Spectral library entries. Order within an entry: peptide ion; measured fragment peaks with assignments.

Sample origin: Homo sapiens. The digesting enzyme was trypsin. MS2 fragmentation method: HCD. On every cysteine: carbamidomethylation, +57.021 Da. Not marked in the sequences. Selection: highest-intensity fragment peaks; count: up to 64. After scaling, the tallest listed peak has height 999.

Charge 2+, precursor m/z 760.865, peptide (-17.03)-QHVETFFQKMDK
mz 110.072 intens 39 "H immonium"
mz 120.081 intens 50 "F immonium"
mz 129.103 intens 116 "y1-H2O"
mz 130.087 intens 50 "y1-NH3"
mz 136.076 intens 70
mz 147.113 intens 70 "y1"
mz 161.092 intens 84
mz 171.077 intens 67
mz 176.082 intens 38
mz 221.104 intens 260 "a2"
mz 233.128 intens 36
mz 238.118 intens 33
mz 240.134 intens 39
mz 249.099 intens 999 "b2"
mz 257.160 intens 31 "internal-QK"
mz 258.109 intens 37
mz 262.140 intens 140 "y2"
mz 276.134 intens 39 "internal-FQ"
mz 320.172 intens 89 "a3"
mz 348.167 intens 370 "b3"
mz 376.149 intens 53
mz 393.180 intens 123 "y3"
mz 446.272 intens 71
mz 449.214 intens 66 "a4"
mz 477.209 intens 290 "b4"
mz 521.275 intens 151 "y4"
mz 524.245 intens 32
mz 542.249 intens 96
mz 560.246 intens 219 "b5-H2O"
mz 577.315 intens 141
mz 578.253 intens 136 "b5"
mz 632.312 intens 69 "y5-NH3"
mz 636.822 intens 47 "y10^2"
mz 649.335 intens 66 "y5"
mz 650.317 intens 37
mz 668.320 intens 51
mz 697.334 intens 36 "a6"
mz 706.356 intens 172
mz 707.319 intens 116 "b6-H2O"
mz 725.322 intens 62 "b6"
mz 751.859 intens 103 "parent-H2O^2"
mz 796.406 intens 148 "y6"
mz 797.396 intens 71
mz 798.387 intens 33
mz 819.443 intens 60
mz 845.401 intens 33
mz 848.388 intens 41
mz 866.426 intens 32
mz 872.396 intens 58 "b7"
mz 898.415 intens 38
mz 943.470 intens 197 "y7"
mz 945.460 intens 31
mz 947.459 intens 37
mz 948.480 intens 53
mz 952.457 intens 36
mz 994.488 intens 60
mz 1027.466 intens 42
mz 1044.519 intens 268 "y8"
mz 1063.522 intens 49
mz 1155.549 intens 59 "y9-H2O"
mz 1173.560 intens 269 "y9"
mz 1192.555 intens 42
mz 1272.630 intens 117 "y10"
mz 1374.618 intens 40 "b11"
Match probability: 99%